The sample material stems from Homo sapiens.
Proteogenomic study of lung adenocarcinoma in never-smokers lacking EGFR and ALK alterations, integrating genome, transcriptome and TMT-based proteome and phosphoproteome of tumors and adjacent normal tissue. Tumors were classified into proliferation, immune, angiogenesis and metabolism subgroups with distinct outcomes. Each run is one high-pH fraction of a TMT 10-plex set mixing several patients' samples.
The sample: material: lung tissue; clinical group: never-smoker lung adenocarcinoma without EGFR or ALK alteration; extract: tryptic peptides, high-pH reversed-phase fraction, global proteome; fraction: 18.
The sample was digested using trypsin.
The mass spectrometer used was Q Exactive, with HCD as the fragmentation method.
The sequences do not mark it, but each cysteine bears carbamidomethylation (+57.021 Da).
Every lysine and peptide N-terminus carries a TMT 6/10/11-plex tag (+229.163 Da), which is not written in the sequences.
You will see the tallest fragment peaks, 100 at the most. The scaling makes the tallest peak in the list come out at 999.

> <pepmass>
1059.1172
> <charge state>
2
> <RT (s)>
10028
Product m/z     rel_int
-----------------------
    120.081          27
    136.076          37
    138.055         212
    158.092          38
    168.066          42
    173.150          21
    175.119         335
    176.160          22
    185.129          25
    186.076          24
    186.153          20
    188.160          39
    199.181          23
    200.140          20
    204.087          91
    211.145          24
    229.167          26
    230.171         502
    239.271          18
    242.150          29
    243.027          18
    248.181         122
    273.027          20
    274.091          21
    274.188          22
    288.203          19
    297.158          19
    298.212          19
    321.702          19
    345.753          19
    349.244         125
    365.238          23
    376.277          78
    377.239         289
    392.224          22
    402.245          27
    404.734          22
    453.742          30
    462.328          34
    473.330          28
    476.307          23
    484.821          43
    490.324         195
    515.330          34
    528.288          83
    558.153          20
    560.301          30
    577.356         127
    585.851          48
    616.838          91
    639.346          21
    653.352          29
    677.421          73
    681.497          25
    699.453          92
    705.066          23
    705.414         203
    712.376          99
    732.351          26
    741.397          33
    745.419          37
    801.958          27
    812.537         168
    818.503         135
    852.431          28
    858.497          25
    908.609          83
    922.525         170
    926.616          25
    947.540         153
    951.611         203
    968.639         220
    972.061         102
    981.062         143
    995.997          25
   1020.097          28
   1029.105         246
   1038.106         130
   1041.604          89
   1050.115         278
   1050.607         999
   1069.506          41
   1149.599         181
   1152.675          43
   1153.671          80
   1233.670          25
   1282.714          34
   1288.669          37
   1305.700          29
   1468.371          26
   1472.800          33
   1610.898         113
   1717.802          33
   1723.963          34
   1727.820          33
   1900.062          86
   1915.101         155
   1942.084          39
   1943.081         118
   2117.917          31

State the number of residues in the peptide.
The peptide is 16 residues long.

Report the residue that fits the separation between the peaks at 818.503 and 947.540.
The residue matching the gap of 129.037 is glutamate (E), residue mass 129.043.

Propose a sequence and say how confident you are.
FLSQIESDRLALLQVR [99%]

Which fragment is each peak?
immonium F 120.081; y1-NH3 158.092; y1 175.119; int(LA) 185.129; whole tag 230.171; int(QI) 242.150; y2 274.188; int(LAL) 298.212; a1 349.244; b1 377.239; y3 402.245; a2 462.328; y8-NH3²⁺ 476.307; y8²⁺ 484.821; b2 490.324; y4 515.330; b3 577.356; y10²⁺ 585.851; b9²⁺ 653.352; a4 677.421; y6 699.453; b4 705.414; b11²⁺ 745.419; b12²⁺ 801.958; y7 812.537; b5 818.503; b13²⁺ 858.497; b14²⁺ 922.525; b6 947.540; y8-NH3 951.611; y8 968.639; b15²⁺ 972.061; parent-H2O²⁺ 1050.115; parent-NH3²⁺ 1050.607; b8 1149.599; y10-NH3 1153.671; y11-NH3 1282.714; b9-NH3 1288.669; b9 1305.700; b11-NH3 1472.800; y14-NH3 1610.898; y15-NH3 1723.963